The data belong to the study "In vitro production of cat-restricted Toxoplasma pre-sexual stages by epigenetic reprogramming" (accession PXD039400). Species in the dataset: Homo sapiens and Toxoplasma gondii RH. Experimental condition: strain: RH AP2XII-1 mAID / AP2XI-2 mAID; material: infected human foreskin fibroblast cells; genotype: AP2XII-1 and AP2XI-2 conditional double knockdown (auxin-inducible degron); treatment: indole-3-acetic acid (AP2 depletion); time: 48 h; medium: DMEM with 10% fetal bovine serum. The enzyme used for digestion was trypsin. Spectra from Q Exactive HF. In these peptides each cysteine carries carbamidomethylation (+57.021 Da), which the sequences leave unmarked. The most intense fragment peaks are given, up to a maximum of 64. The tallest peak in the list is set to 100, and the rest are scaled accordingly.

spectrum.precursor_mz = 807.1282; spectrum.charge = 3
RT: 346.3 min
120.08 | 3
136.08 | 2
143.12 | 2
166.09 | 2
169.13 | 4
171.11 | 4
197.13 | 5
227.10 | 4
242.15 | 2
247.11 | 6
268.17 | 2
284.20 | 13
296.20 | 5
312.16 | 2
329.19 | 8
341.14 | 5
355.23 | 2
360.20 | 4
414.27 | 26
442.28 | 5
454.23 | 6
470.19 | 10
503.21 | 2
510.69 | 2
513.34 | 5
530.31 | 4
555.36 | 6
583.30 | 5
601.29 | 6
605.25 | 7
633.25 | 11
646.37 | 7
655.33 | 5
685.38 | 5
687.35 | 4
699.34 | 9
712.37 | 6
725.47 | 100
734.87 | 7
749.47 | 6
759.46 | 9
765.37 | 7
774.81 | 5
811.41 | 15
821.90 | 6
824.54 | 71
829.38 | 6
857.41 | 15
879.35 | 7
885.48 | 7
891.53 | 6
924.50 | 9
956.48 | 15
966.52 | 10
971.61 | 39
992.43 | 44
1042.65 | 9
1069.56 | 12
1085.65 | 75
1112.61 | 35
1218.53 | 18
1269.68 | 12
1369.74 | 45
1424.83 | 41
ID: AVLAPVVSAELGSLFSEHVVPGLK (prob. 0.90)
Chemical formula: C112H183N27O32
Explained intensity: 18%
Bond coverage: 9 of 23
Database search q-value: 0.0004
Protein's organism: Toxoplasma gondii
Order not fixed by the main ion series: A1-V2, P5-V7, S8-L11, G12-L14, F15-E17, H18-V19, P21-K24
Fragment ions: 1369.74 [y13], 1112.61 [y10], 414.27 [y4], 284.20 [b3], 885.48 [y17++], 749.47 [y7], 685.38 [y13++], 513.34 [y5], 171.11 [b2], 120.08 [imm F], 355.23 [b4], 143.12 [a2]